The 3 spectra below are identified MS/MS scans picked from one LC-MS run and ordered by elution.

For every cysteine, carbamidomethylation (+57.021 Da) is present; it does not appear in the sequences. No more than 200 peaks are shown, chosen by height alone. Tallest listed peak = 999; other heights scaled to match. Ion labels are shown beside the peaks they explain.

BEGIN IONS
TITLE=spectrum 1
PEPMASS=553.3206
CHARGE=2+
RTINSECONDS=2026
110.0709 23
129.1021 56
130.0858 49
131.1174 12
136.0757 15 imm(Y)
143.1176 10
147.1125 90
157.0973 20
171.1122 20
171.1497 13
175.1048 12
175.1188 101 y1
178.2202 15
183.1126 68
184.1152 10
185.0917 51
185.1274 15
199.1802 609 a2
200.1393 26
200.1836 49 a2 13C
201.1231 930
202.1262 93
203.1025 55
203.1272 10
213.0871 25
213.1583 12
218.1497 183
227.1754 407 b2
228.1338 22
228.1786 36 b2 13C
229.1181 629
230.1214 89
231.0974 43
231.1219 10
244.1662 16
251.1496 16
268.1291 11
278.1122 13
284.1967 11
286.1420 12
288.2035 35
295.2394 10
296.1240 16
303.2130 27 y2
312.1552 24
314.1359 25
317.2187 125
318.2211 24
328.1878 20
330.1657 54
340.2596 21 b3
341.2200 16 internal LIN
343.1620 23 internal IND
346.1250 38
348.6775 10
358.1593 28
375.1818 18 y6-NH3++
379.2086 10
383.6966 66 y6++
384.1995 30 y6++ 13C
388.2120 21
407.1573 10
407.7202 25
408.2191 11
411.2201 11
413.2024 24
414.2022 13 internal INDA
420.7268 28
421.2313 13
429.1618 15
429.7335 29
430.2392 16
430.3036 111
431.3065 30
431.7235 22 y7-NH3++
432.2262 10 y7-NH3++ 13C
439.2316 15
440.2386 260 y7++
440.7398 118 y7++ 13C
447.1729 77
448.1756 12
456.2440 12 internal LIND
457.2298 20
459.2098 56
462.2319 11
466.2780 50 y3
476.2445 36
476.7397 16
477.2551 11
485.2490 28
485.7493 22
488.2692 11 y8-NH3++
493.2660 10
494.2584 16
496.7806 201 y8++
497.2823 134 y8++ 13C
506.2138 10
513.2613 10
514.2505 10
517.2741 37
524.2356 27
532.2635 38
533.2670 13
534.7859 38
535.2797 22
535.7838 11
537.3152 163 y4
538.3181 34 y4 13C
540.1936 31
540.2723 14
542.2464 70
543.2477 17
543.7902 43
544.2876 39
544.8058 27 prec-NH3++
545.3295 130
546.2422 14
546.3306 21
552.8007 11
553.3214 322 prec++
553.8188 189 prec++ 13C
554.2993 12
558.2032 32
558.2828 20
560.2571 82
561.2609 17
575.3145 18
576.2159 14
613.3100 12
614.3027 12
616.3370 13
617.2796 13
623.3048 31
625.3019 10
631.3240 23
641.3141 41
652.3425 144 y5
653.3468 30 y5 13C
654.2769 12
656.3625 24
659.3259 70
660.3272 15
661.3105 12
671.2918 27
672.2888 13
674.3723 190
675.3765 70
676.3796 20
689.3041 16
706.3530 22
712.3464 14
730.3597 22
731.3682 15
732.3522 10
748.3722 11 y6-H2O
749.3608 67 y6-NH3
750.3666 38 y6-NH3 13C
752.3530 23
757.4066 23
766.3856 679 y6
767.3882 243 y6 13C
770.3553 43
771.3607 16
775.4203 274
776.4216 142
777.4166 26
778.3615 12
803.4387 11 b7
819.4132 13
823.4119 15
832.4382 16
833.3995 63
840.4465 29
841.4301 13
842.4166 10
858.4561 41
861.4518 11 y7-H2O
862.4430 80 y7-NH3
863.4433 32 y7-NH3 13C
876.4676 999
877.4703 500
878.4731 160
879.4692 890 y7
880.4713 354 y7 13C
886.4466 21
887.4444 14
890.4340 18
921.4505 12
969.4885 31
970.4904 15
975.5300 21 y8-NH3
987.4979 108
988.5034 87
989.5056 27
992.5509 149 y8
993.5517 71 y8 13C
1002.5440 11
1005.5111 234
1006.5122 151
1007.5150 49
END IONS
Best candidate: ILINDAYKR (prob. 99%)
Further peaks fit a co-eluting peptide: VETTEDLVAK (2+, m/z 552.79): 147.1125 = y1, 218.1497 = y2, 229.1181 = b2, 317.2187 = y3, 330.1657 = b3, 430.3036 = y4, 545.3295 = y5, 560.2571 = b5, 674.3723 = y6, 775.4203 = y7, 876.4676 = y8, 1005.5111 = y9

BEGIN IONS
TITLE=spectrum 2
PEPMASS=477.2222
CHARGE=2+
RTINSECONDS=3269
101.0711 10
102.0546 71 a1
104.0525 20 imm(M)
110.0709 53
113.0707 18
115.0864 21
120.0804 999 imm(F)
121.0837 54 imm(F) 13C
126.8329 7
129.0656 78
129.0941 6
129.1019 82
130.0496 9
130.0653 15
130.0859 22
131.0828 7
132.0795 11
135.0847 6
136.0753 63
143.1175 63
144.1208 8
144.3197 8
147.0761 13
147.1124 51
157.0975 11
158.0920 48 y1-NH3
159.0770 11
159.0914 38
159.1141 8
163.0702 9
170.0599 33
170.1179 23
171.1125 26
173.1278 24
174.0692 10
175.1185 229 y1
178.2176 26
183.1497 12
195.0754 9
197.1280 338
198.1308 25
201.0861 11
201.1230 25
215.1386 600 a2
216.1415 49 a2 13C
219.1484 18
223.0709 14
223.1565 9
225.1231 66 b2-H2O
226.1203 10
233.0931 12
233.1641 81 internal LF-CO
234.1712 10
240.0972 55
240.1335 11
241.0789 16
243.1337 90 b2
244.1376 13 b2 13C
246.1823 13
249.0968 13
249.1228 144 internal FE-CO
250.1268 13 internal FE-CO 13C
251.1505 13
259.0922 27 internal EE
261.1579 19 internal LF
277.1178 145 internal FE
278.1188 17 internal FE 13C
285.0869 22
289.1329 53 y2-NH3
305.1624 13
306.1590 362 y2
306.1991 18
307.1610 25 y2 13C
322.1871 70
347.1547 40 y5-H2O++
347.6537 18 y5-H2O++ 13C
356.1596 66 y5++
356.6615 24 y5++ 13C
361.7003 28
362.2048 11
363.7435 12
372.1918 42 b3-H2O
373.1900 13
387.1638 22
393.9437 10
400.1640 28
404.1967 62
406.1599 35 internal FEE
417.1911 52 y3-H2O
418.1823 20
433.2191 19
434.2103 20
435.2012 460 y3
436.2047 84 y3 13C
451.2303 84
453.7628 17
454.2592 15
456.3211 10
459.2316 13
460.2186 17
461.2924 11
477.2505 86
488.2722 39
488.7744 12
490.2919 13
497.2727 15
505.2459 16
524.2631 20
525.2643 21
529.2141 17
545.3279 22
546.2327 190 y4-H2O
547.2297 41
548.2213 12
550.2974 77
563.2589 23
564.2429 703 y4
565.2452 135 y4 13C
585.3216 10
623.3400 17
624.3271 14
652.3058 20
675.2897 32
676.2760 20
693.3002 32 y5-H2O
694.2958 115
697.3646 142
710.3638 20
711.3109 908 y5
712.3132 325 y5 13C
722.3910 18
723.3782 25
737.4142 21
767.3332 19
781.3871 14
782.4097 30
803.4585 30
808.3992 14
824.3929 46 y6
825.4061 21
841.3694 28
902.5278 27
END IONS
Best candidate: ELFEEMR (prob. 99%)

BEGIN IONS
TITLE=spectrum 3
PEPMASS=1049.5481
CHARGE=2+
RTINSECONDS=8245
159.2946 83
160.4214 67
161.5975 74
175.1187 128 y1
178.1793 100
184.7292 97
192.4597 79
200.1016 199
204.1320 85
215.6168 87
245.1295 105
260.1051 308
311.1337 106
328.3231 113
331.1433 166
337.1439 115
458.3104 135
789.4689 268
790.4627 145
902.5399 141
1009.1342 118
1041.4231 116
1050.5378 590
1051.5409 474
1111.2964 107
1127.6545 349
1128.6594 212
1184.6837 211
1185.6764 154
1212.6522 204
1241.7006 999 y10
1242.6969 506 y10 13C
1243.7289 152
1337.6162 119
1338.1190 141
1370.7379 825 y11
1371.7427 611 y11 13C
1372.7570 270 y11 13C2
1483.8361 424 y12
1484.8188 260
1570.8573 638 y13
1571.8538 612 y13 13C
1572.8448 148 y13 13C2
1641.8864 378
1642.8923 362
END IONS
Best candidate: WQNVSLESWNQPRKLGR (prob. 90%)

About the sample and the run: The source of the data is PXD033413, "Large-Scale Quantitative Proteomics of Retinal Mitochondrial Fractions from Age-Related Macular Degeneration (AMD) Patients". This one is from Homo sapiens. Recorded for this sample: material: retinal pigment epithelium, organelle-enriched fraction; clinical group: no AMD (Minnesota Grading System stage 1). The peptides come from proteins digested with trypsin. Acquisition was done on Orbitrap Fusion Lumos.